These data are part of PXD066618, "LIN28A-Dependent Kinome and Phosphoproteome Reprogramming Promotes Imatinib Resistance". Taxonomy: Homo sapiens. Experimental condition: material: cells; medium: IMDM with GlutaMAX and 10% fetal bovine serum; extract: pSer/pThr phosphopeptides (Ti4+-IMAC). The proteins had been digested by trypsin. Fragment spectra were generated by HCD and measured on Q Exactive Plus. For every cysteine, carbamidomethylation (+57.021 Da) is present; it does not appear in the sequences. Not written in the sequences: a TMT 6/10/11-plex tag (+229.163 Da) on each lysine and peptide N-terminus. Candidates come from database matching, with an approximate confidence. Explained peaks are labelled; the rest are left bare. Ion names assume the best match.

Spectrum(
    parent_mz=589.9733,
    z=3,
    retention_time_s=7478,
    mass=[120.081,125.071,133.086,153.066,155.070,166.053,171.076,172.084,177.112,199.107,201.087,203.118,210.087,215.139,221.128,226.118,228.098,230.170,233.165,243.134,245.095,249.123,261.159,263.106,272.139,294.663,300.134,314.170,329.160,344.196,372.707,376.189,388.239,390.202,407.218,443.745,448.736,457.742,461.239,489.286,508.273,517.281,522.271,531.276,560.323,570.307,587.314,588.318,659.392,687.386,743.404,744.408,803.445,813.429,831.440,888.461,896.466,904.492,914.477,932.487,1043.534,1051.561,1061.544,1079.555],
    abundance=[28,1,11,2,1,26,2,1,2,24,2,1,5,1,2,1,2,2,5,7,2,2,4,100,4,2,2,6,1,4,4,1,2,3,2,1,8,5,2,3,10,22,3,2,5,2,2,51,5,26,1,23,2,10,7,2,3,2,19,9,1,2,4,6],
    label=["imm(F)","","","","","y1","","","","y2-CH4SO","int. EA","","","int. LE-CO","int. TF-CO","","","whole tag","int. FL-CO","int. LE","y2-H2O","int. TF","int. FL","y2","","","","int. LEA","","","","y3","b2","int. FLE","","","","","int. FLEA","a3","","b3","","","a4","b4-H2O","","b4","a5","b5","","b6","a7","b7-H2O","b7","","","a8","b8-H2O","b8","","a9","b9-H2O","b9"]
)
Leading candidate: GTEAVGSTFLEAIPM[Oxidation]
Conf.: very strong
Lower-ranked matches: none
Mods: oxidation on M15
Formula: C75[13C]4H127N16[15N]O26S
Calculated mass: 1766.8963 Da
Precursor mass error: +1.0 ppm
Share of listed intensity explained: 82%
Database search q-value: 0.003
Taxon: Bos taurus
Measured neutral mass: 1766.898 Da
Termini: one end was not made by the enzyme
Residues the ladder does not order: G1-T2, L10-A12